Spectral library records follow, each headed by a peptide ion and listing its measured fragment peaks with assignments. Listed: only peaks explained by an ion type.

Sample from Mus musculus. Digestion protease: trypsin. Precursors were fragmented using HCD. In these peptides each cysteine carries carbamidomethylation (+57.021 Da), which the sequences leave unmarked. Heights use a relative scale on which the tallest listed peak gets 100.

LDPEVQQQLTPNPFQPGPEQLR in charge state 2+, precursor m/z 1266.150
796.430/100 y7; 1379.704/91 y12; 1480.752/31 y13; 1168.609/30 y10; 227.102/18 PE internal
1593.837/16 y14; 326.170/16 b3; 924.485/16 y8; 454.229/15 PEVQ internal; 1152.589/14 b10
938.457/13 b8; 582.287/12 PEVQQ internal; 554.281/12 b5; 810.398/11 b7; 1721.892/10 y15
1051.540/10 b9; 682.340/10 b6; 710.345/9 PEVQQQ internal; 175.119/9 y1; 1135.572/7 b10-H2O isotope
1850.958/7 y16 isotope; 699.376/7 y6; 907.463/6 y8-NH3; 257.124/6 QQ internal; 455.211/6 b4
1849.955/6 y16; 906.470/5 y8-H2O; 1134.577/5 b10-H2O; 779.403/5 y7-NH3; 1282.653/5 y11
642.356/5 y5; 1362.676/5 y12-NH3; 416.261/5 y3; 1978.013/4 y17; 385.182/4 QQQ internal
342.129/4 DPE internal; 471.256/4 QQLT internal; 441.197/3 DPEV internal; 298.176/3 a3; 526.286/3 a5
199.107/3 TP internal; 228.134/3 VQ internal; 343.196/3 QLT internal; 921.428/3 b8-NH3; 498.268/3 QQQL internal
584.282/3 PNPFQ internal; 1832.925/3 b16; 288.202/2 y2; 1034.516/2 b9-NH3; 1704.863/2 y15-NH3
1071.556/2 y9; 356.191/2 VQQ internal; 1151.585/2 y10-NH3; 793.377/2 b7-NH3; 437.201/2 b4-H2O
484.250/2 VQQQ internal; 1143.582/2 y20-NH3 2+
Match confidence: almost certain, 99%

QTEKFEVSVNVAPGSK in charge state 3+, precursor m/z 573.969
388.219/100 y4; 459.257/42 y5; 672.368/41 y7; 120.081/24 imm. F; 129.102/17 y1-H2O
558.325/15 y6; 746.336/13 b6-NH3; 159.113/13 VS-CO internal; 214.119/12 VN internal; 858.469/12 y9
186.124/10 VN-CO internal; 771.436/10 y8; 102.055/9 imm. E; 370.209/8 y4-H2O; 187.108/8 VS internal
291.166/8 y3; 234.145/7 y2; 931.453/7 b8-H2O; 617.292/7 b5-NH3; 242.113/6 PGS internal
745.351/6 b6-H2O; 466.230/6 b8-H2O 2+; 441.246/6 y5-H2O; 763.362/5 b6; 932.444/5 b8-NH3
101.071/5 a1; 845.406/5 b7-NH3; 655.342/5 y7-NH3; 301.151/4 SVN internal; 949.462/4 b8
169.097/4 AP internal; 285.156/4 NVA internal; 147.113/4 y1; 240.134/4 EK-H2O internal; 373.180/4 b6-H2O 2+
277.118/3 FE internal; 469.242/3 b4-H2O; 844.420/3 b7-H2O; 141.102/3 AP-CO internal; 313.150/3 APGS internal
155.082/3 PG internal; 841.442/3 y9-NH3; 466.722/3 b8-NH3 2+; 216.134/3 y2-H2O; 230.114/3 b2
212.103/3 b2-H2O; 422.714/2 b7-H2O 2+; 213.087/2 b2-NH3; 341.145/2 b3-H2O; 862.432/2 b7
470.223/2 b4-NH3; 130.086/2 y1-NH3; 249.124/2 FE-CO internal; 475.237/2 b8 2+; 376.185/2 FEV internal
504.282/2 KFEV internal; 616.309/2 b5-H2O; 258.145/2 EK internal; 268.166/2 VAP internal
Match confidence: almost certain, 99%

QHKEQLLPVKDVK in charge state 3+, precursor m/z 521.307
685.426/100 y6; 246.182/39 y2; 129.103/34 y1-H2O; 440.252/30 PVKD internal; 147.113/20 y1
747.381/19 b6-NH3; 539.321/18 PVKDV internal; 343.217/17 y6 2+; 373.702/14 b6-H2O 2+; 489.305/14 y4
374.193/12 b6-NH3 2+; 746.396/11 b6-H2O; 249.099/10 b2-NH3; 101.071/10 a1; 130.087/8 y1-NH3
371.194/8 EQL internal; 361.210/8 y3; 248.115/8 b2-H2O; 649.866/8 b11-H2O 2+; 798.511/8 y7
634.295/7 b5-NH3; 860.470/7 b7-NH3; 859.481/7 b7-H2O; 325.225/7 PVK internal; 588.373/7 y5
110.072/7 imm. H; 382.707/6 b6 2+; 515.636/6 p-NH3 3+; 515.306/5 p-H2O 3+; 430.244/5 b7-H2O 2+
764.407/5 b6; 511.326/5 y9-H2O 2+; 343.199/5 y3-H2O; 228.172/4 y2-H2O; 667.413/4 y6-H2O
266.126/4 b2; 633.312/4 b5-H2O; 648.899/4 y11 2+; 430.735/3 b7-NH3 2+; 471.293/3 y4-H2O
Match confidence: almost certain, 99%